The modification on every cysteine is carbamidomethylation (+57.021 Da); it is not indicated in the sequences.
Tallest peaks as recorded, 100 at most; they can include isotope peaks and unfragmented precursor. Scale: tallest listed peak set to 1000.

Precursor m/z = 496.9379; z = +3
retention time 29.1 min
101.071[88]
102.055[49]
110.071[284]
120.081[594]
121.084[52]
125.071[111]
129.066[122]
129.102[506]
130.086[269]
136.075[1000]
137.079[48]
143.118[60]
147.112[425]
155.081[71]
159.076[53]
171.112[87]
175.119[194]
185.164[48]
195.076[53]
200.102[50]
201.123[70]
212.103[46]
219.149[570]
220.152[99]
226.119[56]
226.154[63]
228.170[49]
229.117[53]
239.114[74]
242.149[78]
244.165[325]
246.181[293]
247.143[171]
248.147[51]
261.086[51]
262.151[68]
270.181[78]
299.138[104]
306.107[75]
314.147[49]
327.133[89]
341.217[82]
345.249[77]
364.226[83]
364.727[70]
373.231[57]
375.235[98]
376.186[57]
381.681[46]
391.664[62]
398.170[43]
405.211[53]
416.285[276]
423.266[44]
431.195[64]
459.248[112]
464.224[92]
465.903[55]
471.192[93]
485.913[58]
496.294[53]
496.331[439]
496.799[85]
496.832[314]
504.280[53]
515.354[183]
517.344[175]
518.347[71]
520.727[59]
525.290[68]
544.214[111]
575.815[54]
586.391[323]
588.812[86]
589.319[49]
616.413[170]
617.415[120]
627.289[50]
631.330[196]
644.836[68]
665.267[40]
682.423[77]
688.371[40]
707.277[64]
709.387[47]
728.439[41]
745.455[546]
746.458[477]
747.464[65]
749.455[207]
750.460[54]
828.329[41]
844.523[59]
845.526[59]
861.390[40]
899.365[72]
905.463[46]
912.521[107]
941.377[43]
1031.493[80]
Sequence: [Acetyl]-APQTHYYAVAVVK, 90%
Elemental formula: C70H105N17O19 | Precursor mass error: +9.8 ppm | Share of listed intensity explained: 40% | Bond coverage: 11 of 12 | Residues the ladder does not order: P2-Q3
Fragment ions: 147.11 = y1 | 246.18 = y2 | 345.25 = y3 | 416.29 = y4 | 515.35 = y5 | 586.39 = y6 | 749.46 = y7 | 375.24 = y7^2+ | 912.52 = y8 | 525.29 = y9^2+ | 575.82 = y10^2+ | 688.37 = y12^2+ | 459.25 = y12^3+ | 129.10 = y1-H2O | 130.09 = y1-NH3 | 228.17 = y2-H2O | 631.33 = y11-NH3^2+ | 242.15 = int. AVA | 270.18 = int. VAV | 341.22 = int. AVAV | 398.17 = int. YYA | 405.21 = int. YAVA | 464.22 = int. PQTH | 627.29 = int. PQTHY | 101.07 = imm Q | 110.07 = imm H | 136.08 = imm Y | 137.08 = imm Y 13C | 750.46 = y7 13C

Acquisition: The peptides come from proteins digested with trypsin. Data were collected on Q Exactive HF-X.